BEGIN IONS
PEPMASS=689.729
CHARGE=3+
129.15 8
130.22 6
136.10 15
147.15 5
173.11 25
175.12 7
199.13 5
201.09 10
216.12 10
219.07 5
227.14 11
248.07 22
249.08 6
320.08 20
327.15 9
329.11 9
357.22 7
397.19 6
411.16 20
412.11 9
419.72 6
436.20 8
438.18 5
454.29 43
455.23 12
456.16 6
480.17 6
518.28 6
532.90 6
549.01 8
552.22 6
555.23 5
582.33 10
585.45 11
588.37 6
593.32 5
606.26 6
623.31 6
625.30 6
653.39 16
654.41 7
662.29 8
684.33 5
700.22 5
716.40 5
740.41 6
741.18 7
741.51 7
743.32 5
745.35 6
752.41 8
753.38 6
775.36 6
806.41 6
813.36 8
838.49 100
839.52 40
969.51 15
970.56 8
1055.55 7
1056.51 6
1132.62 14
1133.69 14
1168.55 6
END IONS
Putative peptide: SLQSQLLELDSTVAKPPLK
ID confidence: firm
Chemical formula: C92H159N23O30
Calculated mass: 2066.1623 Da
Species: Trichodesmium erythraeum
Order not shown by the fragments: S1-L2, S4-L9, D10-V13, P17-L18
Ions assigned: 129.15 y1-H2O+ | 147.15 y1+ | 173.11 a2+ | 201.09 b2+ | 327.15 y6++ | 329.11 b3+ | 357.22 y3+ | 436.20 y4-H2O+ | 454.29 y4+ | 455.23 y4+ M+1 | 555.23 b10-H2O++ | 582.33 y5+ | 653.39 y6+ | 654.41 y6+ M+1 | 743.32 b14++ | 752.41 y7+ or b7-H2O+ | 1055.55 y10+ | 1056.51 y10+ M+1

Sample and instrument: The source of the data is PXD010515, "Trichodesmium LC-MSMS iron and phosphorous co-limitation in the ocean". The biological source of the sample is Trichodesmium erythraeum IMS101. Experimental condition: strain: IMS101. Protease: trypsin. The mass spectrometer used for acquisition was Orbitrap Fusion. Expect fragment mass errors of up to 0.5 m/z.